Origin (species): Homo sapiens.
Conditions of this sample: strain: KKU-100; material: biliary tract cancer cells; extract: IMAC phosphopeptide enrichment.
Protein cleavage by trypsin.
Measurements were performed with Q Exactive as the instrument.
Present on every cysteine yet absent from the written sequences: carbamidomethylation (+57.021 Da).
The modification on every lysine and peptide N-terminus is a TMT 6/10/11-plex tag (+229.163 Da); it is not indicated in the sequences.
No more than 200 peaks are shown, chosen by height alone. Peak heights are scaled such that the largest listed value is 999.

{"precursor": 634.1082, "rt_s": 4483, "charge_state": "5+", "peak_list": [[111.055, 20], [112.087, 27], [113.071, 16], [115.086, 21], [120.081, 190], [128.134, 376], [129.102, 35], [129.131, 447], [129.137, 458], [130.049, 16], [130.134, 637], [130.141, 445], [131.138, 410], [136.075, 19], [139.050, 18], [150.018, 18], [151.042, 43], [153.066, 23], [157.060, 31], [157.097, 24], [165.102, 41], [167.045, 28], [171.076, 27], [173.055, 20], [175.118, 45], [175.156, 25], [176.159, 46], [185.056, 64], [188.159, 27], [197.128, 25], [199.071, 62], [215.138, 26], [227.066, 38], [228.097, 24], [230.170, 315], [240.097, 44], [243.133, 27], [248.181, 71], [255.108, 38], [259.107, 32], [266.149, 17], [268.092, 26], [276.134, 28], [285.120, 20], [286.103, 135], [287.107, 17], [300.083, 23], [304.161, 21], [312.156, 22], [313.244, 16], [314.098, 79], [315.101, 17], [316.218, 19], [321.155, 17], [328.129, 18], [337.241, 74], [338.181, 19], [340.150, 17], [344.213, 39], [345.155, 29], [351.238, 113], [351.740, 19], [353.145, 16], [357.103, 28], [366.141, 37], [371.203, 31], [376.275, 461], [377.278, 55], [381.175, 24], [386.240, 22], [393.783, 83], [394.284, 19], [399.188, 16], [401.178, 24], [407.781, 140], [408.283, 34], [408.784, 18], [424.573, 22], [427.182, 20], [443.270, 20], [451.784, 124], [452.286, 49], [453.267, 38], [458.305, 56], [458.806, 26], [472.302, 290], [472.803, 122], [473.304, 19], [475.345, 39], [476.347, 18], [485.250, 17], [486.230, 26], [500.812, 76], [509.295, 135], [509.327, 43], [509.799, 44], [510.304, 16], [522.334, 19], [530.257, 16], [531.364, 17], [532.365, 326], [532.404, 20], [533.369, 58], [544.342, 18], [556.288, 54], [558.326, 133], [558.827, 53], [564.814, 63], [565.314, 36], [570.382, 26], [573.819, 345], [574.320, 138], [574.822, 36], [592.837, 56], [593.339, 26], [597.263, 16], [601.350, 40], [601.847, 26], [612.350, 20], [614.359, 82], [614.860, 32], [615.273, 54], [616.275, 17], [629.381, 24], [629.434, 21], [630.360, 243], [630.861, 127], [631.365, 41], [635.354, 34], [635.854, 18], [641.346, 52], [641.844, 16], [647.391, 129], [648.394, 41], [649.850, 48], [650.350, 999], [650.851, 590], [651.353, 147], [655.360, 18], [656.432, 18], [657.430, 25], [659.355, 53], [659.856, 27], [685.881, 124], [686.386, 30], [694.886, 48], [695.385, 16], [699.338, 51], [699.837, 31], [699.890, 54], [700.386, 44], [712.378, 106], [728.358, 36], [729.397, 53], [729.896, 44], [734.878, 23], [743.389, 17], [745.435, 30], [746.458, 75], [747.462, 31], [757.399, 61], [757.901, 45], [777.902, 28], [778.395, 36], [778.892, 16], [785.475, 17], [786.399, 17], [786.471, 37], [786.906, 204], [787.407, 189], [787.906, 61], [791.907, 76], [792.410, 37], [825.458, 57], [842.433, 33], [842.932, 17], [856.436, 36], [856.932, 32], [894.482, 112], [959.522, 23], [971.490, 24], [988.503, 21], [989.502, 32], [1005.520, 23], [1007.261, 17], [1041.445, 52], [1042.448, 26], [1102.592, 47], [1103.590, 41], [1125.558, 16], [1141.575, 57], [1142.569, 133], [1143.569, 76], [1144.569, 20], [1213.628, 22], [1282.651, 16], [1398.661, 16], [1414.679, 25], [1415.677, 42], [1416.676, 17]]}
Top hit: NKLEGDS(+79.97)DVDS(+79.97)ELEDRVDGVK - 0.99
Mods: phosphorylation on S7 and phosphorylation on S11
Bonds covered: 18 of 20
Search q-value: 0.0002
Source protein: Unconventional myosin-XVIIIa (MYO18A, Q92614)
Position in protein: 1964-1984
Organism: Homo sapiens
Measured neutral mass: 3165.505 Da
Residues the ladder does not order: V9-S11
Annotated peaks:
112.087  imm(R-NH3)
128.134  reporter ion
129.102  int GV-CO
129.131  reporter ion
129.137  reporter ion
130.134  reporter ion
130.141  reporter ion
131.138  reporter ion
157.097  int GV
173.055  int GD
215.138  int LE-CO
230.170  whole tag
243.133  int LE
316.218  a1
344.213  b1
351.238  b2(2+)
351.740  b2(2+) M+1
371.203  int DRV
376.275  y1
377.278  y1 M+1
401.178  int EDR
407.781  b3(2+)
408.283  b3(2+) M+1
408.784  b3(2+) M+2
443.270  y6-NH3(2+)
451.784  y6(2+)
452.286  y6(2+) M+1
472.302  b4(2+)
472.803  b4(2+) M+1
473.304  b4(2+) M+2
475.345  y2
476.347  y2 M+1
486.230  int DRVD
500.812  b5(2+)
509.295  y7(2+)
509.799  y7(2+) M+1
510.304  y7(2+) M+2
532.365  y3
533.369  y3 M+1
558.326  b6(2+)
558.827  b6(2+) M+1
564.814  y8-H2O(2+)
565.314  y8-H2O(2+) M+1
573.819  y8(2+)
574.320  y8(2+) M+1
574.822  y8(2+) M+2
592.837  b7-H3PO4(2+)
593.339  b7-H3PO4(2+) M+1
629.381  y4-H2O
630.360  y9(2+)
630.861  y9(2+) M+1
631.365  y9(2+) M+2
647.391  y4
648.394  y4 M+1
650.350  b8-H3PO4(2+)
650.851  b8-H3PO4(2+) M+1
651.353  b8-H3PO4(2+) M+2
685.881  y10-H2O(2+)
686.386  y10-H2O(2+) M+1
694.886  y10(2+)
695.385  y10(2+) M+1
699.338  b8(2+)
699.837  b8(2+) M+1
699.890  b9-H3PO4(2+)
700.386  b9-H3PO4(2+) M+1
729.397  y11-H3PO4(2+)
729.896  y11-H3PO4(2+) M+1
746.458  y5
747.462  y5 M+1
757.399  b10-H3PO4(2+)
757.901  b10-H3PO4(2+) M+1
786.906  y12-H3PO4(2+)
787.407  y12-H3PO4(2+) M+1
787.906  y12-H3PO4(2+) M+2
1282.651  b7